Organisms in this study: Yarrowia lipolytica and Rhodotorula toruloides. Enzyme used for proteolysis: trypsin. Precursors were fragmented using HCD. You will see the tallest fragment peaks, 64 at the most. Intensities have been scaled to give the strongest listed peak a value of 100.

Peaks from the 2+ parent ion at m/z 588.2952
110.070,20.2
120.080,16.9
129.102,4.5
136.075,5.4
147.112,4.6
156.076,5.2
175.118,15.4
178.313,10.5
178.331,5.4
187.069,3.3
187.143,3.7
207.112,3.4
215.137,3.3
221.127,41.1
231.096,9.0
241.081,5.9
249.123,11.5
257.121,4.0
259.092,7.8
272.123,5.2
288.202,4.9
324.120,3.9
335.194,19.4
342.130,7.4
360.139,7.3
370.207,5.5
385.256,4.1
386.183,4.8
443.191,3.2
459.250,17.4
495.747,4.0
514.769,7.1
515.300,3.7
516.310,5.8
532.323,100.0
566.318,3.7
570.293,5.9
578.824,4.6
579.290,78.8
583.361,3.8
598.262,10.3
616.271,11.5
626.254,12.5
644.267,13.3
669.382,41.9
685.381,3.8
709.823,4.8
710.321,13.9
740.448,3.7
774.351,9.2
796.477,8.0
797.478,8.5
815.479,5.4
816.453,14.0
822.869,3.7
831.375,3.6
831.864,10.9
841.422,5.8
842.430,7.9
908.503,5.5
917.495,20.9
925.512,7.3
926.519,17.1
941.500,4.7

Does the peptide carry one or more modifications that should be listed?
No, none.

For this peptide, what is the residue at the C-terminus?
R (arginine).

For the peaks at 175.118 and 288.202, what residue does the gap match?
Spacing 113.084 -> leucine or isoleucine (L/I), residue mass 113.084.

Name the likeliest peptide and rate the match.
EETFHPFLR
Reliability: 99%

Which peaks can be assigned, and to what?
  110.07 immonium H
  120.08 immonium F
  175.12 y1
  221.13 int. TF-CO
  231.10 a2
  241.08 b2-H2O
  249.12 int. TF
  259.09 b2
  288.20 y2
  335.19 y5++
  342.13 b3-H2O
  360.14 b3
  386.18 int. TFH
  459.25 y7++
  514.77 y8-H2O++
  515.30 y4-NH3
  532.32 y4
  579.29 parent-H2O++
  616.27 a5
  626.25 b5-H2O
  644.27 b5
  669.38 y5
  816.45 y6
  917.50 y7

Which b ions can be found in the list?
b2, b3 and b5.